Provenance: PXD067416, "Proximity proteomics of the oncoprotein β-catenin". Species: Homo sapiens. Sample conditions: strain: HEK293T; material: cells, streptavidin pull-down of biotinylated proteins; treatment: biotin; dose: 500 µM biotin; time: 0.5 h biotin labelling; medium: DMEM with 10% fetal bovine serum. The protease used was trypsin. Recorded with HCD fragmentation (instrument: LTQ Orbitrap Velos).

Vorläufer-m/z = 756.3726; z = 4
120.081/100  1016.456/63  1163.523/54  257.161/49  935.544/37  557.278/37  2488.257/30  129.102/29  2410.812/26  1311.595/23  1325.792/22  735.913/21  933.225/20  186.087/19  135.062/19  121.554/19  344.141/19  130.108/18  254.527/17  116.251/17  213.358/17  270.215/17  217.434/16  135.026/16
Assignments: 120.081 = imm F; 186.087 = b3; 557.278 = y5; 935.544 = b11; 1016.456 = y9; 1163.523 = y10
Rank 1: AGGVGGLRVPAPVTMDSFFFGC(cam)ELSGHTR (tentative, 60%)